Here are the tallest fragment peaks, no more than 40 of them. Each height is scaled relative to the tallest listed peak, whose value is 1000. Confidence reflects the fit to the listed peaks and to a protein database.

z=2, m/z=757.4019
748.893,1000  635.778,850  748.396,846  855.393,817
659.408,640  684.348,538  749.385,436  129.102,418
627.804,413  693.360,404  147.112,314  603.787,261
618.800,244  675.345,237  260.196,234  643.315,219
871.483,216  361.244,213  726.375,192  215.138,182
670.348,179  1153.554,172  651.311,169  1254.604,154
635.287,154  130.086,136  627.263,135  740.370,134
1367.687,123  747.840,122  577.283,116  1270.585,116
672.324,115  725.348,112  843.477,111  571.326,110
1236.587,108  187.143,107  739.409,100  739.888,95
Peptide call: KDENRPN(deam)GQLTLK
Confidence in the match: 99%
Alternative assignments: none
Mass error: -0.2 ppm
Share of listed intensity explained: 71%
Bonds covered: 7 of 12
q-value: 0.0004
Neutral mass: 1512.789 Da
Stretches of unproven order: D2-R5, G8-L10
Peak labels: parent-NH3++ 748.893, parent-H2O++ 748.396, b(7) 855.393, y(6) 659.408, b(12)++ 684.348, y(1)-H2O 129.102, b(11)++ 627.804, y(12)++ 693.360, y(1) 147.112, b(11)-H2O++ 618.800, b(12)-H2O++ 675.345, y(2) 260.196, b(5) 643.315, y(8) 871.483, y(3) 361.244, int(LT) 215.138, b(10) 1153.554, b(11) 1254.604, y(1)-NH3 130.086, b(6) 740.370, b(12) 1367.687, b(10)++ 577.283, b(11)-H2O 1236.587, int(LT-CO) 187.143

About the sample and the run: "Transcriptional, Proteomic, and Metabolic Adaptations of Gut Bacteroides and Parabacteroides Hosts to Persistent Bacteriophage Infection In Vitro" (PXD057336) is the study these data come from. Digestion of the proteins employed trypsin. The instrument was Orbitrap Exploris 480, and the fragmentation method was HCD.